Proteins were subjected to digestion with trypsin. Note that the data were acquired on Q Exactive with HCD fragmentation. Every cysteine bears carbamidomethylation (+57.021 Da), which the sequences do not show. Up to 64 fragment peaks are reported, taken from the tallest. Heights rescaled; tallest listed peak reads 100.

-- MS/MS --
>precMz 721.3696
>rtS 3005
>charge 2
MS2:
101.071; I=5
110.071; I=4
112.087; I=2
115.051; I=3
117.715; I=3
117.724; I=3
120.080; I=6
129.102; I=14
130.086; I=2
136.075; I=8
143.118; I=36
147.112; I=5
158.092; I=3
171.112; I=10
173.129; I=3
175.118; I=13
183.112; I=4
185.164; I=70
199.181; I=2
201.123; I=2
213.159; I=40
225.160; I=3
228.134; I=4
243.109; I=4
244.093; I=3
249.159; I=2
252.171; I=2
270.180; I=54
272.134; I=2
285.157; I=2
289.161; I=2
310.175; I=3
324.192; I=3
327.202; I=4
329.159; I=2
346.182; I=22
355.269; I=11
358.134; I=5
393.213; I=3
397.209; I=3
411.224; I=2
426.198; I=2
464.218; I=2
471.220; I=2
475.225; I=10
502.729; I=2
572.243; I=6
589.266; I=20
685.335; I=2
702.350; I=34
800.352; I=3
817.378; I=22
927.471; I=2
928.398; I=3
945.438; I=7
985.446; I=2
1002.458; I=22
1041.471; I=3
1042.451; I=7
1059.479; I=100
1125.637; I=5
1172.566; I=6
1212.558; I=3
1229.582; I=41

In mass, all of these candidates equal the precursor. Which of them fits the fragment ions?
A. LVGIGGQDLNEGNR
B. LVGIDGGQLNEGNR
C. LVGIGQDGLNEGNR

The answer is A.

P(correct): 99%
Peak annotations: 101.071 Imm-Q | 112.087 Imm-R-NH3 | 115.051 int. GG | 143.118 int. GI-CO | 158.092 y1-NH3 | 171.112 int. GI | 175.118 y1 | 185.164 a2 | 213.159 b2 | 228.134 int. LN | 243.109 int. GGQ | 244.093 int. QD | 252.171 b3-H2O | 270.180 b3 | 272.134 y2-NH3 | 285.157 int. GIGG | 289.161 y2 | 327.202 int. VGIG | 329.159 y3-NH3 | 346.182 y3 | 358.134 int. GGQD | 464.218 y8-H2O^2 | 471.220 int. QDLN | 475.225 y4 | 572.243 y5-NH3 | 589.266 y5 | 702.350 y6 | 800.352 y7-NH3 | 817.378 y7 | 945.438 y8 | 1002.458 y9 | 1041.471 y10-H2O | 1042.451 y10-NH3 | 1059.479 y10 | 1172.566 y11 | 1212.558 y12-NH3 | 1229.582 y12